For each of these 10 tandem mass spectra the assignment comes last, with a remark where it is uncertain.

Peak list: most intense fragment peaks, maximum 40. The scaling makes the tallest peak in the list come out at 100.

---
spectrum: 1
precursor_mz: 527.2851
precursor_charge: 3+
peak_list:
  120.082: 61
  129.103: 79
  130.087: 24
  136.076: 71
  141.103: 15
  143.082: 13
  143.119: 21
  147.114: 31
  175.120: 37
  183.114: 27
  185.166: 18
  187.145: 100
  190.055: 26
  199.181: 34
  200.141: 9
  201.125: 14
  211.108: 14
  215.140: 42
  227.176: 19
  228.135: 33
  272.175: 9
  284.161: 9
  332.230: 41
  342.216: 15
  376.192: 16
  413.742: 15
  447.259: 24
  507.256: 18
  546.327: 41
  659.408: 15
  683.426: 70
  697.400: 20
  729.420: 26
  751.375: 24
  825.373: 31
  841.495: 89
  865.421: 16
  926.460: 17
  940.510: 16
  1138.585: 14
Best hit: LNTLDSYNIVDK(cam)K
Certainty: moderate, 75%
Alternative assignments: something unlisted [very low, 25%]
Neutral mass: 1578.833 Da
Fragment annotation: 129.103 is y1-H2O | 136.076 is imm(Y) | 546.327 is y4 | 332.230 is y2 | 228.135 is b2 | 147.114 is y1 | 130.087 is y1-NH3 | 447.259 is y3 | 659.408 is y5 | 211.108 is b2-NH3 | 1138.585 is y9 | 200.141 is a2

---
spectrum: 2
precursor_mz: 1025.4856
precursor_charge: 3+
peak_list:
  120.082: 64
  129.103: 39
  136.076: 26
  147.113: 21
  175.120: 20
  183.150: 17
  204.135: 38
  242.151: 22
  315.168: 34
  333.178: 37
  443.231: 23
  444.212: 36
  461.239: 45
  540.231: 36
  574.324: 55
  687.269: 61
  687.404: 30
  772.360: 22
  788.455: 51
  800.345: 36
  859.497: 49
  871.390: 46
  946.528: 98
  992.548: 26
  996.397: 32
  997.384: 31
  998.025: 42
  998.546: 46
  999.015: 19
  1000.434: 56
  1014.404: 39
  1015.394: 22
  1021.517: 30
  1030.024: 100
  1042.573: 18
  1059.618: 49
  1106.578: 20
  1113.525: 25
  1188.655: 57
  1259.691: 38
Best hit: FDQQTC(cam)SFPPDTEM(ox)LAELSATLLQEGK as its M+2 isotope
Certainty: very high, 98%
Elemental formula: C132H206N32O48S2
Theoretical neutral mass: 3071.4104 Da
Matched intensity: 75%
Neutral mass: 3073.435 Da (M+2 peak)
Fragment annotation: 1030.024 is y19++ | 946.528 is y9 | 120.082 is imm(F) | 687.269 is PPDTEM(ox) internal | 1188.655 is y11 | 574.324 is y5 | 788.455 is y7 | 859.497 is y8 | 1059.618 is y10 | 461.239 is y4 | 998.025 is y19-CH4SO++ | 1014.404 is b8 | 129.103 is y1-H2O | 204.135 is y2 | 1259.691 is y12 | 333.178 is y3 | 444.212 is y4-NH3 | 540.231 is PPDTE internal | 315.168 is y3-H2O | 996.397 is b8-H2O | 997.384 is b8-NH3 | 687.404 is y6 | 1021.517 is y19-NH3++ | 443.231 is y4-H2O | 242.151 is LQ internal | 147.113 is y1 | 1042.573 is y10-NH3

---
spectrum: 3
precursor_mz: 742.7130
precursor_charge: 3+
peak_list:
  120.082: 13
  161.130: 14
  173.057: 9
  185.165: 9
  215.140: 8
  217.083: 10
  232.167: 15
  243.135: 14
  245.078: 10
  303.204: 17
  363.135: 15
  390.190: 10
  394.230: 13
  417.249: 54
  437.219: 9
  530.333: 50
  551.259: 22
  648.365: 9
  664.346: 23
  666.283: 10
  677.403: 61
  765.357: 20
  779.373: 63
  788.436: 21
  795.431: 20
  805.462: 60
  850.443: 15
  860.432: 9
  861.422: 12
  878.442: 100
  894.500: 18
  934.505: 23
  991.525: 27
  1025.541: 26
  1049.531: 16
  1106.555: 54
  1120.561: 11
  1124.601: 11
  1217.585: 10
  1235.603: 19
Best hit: EENNNGSQKISGDALKDLYK as its M+3 isotope
Certainty: low, 45%
Alternative assignments: something unlisted [low, 55%]
Neutral mass: 2225.117 Da (M+3 peak)
Fragment annotation: 779.373 is b15++ | 417.249 is y7-NH3++ | 648.365 is y5-H2O

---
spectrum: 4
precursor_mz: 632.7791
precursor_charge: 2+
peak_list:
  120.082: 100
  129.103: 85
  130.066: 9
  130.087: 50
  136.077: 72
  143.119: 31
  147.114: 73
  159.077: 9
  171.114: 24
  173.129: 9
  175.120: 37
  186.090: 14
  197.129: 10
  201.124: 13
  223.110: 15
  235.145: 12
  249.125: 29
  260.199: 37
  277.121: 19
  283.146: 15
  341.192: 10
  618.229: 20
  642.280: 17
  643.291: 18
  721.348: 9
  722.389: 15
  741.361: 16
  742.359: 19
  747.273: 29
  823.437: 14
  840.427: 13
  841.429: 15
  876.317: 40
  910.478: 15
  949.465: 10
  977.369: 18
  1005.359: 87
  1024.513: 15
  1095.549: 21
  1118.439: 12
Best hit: ME(-h2o)DLM(ox)EEEIK
Certainty: low, 45%
Alternative assignments: M(ox)ED(-h2o)LMEEEIK [very low, 15%]; M(ox)E(-h2o)DLMEEEIK [very low, 10%]; M(ox)EDLME(-h2o)EEIK [very low, 5%]; something unlisted [very low, 25%]
The fragments leave the site open.
Neutral mass: 1263.544 Da
Fragment annotation (top candidate): 1005.359 is b8 | 129.103 is y1-H2O | 147.114 is y1 | 130.087 is y1-NH3 | 876.317 is b7 | 260.199 is y2 | 747.273 is b6 | 618.229 is b5 | 977.369 is a8 | 1118.439 is b9

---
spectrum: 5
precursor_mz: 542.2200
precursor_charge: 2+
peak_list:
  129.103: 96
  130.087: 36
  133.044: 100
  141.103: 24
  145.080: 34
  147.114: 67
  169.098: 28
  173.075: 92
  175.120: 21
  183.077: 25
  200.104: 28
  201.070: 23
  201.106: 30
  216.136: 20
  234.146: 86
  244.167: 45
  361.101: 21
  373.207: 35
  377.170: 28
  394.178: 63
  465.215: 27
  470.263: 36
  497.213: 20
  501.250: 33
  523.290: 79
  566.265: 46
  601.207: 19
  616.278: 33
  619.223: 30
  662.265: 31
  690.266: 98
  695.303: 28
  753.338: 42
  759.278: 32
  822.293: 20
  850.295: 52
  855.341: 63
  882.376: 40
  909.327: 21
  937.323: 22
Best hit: unidentified
Neutral mass: 1082.425 Da

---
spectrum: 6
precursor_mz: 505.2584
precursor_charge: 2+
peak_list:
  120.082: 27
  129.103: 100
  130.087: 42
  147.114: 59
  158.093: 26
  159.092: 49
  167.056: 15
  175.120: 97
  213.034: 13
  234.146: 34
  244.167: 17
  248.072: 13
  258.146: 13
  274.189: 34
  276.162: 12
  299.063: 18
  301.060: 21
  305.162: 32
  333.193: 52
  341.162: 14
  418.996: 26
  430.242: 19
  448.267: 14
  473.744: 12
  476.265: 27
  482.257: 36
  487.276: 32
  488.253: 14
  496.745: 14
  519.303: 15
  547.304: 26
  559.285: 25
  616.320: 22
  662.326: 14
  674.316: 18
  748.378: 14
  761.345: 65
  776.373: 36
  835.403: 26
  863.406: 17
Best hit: RGYVAS(fo)NSK
Certainty: high, 90%
Elemental formula: C42H68N14O15
Theoretical neutral mass: 1008.4989 Da
Matched intensity: 38%
Neutral mass: 1008.502 Da
Fragment annotation: 129.103 is y1-H2O | 147.114 is y1 | 130.087 is y1-NH3 | 776.373 is b7 | 234.146 is y2 | 476.265 is b4 | 835.403 is y8-H2O | 547.304 is b5 | 863.406 is b8 | 519.303 is a5 | 448.267 is a4 | 496.745 is prec-NH3++ | 748.378 is a7 | 662.326 is b6

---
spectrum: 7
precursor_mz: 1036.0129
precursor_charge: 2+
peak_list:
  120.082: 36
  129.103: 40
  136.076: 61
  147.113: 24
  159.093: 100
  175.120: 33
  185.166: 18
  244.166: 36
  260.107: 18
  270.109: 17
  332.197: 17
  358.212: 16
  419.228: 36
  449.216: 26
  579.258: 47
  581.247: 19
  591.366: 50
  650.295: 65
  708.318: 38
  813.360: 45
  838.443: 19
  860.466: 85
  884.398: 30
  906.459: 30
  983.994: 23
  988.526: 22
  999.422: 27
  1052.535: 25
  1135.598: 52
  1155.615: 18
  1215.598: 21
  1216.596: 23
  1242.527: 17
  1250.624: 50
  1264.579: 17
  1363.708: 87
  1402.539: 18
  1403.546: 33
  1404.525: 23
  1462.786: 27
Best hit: VC(cam)PS(fo)HVLDFQPGDAFVVR
Certainty: high, 85%
Alternative assignments: something unlisted [very low, 15%]
Elemental formula: C93H139N25O27S
Theoretical neutral mass: 2069.9993 Da
Matched intensity: 41%
Neutral mass: 2070.011 Da
Fragment annotation: 1363.708 is y12 | 860.466 is y8 | 1135.598 is y10 | 591.366 is y5 | 1250.624 is y11 | 708.318 is b6 | 120.082 is imm(F) | 175.120 is y1 | 906.459 is y16++ | 1462.786 is y13 | 449.216 is PS(fo)HV internal | 988.526 is y9 | 260.107 is b2 | 270.109 is PGD internal

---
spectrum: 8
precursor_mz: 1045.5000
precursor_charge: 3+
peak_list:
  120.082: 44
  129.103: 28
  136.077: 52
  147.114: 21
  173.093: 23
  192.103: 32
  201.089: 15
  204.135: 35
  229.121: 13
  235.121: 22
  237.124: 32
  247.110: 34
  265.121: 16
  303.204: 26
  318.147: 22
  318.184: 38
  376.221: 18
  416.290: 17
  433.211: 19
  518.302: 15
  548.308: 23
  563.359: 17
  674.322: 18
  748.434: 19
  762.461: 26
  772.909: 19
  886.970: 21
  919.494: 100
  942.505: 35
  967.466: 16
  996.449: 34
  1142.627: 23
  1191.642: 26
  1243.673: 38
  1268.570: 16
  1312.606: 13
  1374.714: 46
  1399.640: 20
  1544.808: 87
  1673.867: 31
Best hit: YTAESYNLLTHNC(cam)NNFSNEVAQFLVGK as its M+1 isotope
Certainty: moderate, 80%
Alternative assignments: something unlisted [very low, 20%]
Neutral mass: 3133.478 Da (M+1 peak)
Fragment annotation: 136.077 is imm(Y) | 120.082 is imm(F) | 204.135 is y2 | 247.110 is b2-H2O | 237.124 is a2 | 129.103 is y1-H2O | 1191.642 is y11 | 303.204 is y3 | 762.461 is y7 | 318.147 is b3-H2O | 147.114 is y1 | 563.359 is y5 | 416.290 is y4 | 265.121 is b2

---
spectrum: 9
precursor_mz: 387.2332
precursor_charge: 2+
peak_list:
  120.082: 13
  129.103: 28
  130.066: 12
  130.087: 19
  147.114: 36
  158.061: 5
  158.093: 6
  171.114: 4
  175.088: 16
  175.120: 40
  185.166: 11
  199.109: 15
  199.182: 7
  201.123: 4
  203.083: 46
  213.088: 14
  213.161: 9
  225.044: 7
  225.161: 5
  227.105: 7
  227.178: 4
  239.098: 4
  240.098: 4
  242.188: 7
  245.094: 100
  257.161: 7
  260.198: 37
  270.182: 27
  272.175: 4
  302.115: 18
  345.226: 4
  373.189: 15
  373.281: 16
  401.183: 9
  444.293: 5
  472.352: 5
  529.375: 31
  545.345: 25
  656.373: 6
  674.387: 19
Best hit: FN(-nh3)GVILK
Certainty: moderate, 75%
Alternative assignments: something unlisted [very low, 25%]
Neutral mass: 772.452 Da
Fragment annotation: 245.094 is b2 | 260.198 is y2 | 147.114 is y1 | 529.375 is y5 | 129.103 is y1-H2O | 270.182 is GVI internal | 130.087 is y1-NH3 | 302.115 is b3 | 373.281 is y3 | 373.189 is a4 | 120.082 is imm(F) | 185.166 is VI-CO internal | 213.161 is VI internal | 401.183 is b4 | 199.182 is IL-CO internal | 242.188 is y2-H2O | 472.352 is y4 | 227.178 is IL internal

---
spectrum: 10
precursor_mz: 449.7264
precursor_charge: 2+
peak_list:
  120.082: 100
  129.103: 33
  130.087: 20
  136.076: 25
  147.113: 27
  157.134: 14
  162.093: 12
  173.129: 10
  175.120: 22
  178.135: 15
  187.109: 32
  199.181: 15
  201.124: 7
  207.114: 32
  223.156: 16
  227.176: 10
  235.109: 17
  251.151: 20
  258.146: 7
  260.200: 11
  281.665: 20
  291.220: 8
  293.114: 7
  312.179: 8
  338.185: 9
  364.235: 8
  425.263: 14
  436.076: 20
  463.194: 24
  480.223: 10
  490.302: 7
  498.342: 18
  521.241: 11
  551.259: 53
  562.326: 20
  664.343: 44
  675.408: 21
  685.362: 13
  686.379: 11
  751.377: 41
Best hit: FSIAW(diox)SR
Certainty: moderate, 75%
Alternative assignments: FSLAW(diox)SR [very low, 10%]; something unlisted [very low, 15%]
Leucine and isoleucine cannot be told apart here.
Neutral mass: 897.438 Da
Fragment annotation (top candidate): 120.082 is imm(F) | 551.259 is y4 | 664.343 is y5 | 751.377 is y6 | 207.114 is a2 | 463.194 is y3-NH3 | 175.120 is y1 | 235.109 is b2 | 480.223 is y3 | 173.129 is SI-CO internal | 201.124 is SI internal

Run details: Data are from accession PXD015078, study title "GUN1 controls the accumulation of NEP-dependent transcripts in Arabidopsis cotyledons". Sample: Arabidopsis thaliana. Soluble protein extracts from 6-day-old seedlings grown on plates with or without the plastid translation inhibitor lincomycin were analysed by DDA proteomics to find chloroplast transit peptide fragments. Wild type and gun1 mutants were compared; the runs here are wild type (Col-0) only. Proteins were proteolysed with trypsin. The spectra were recorded on Q Exactive.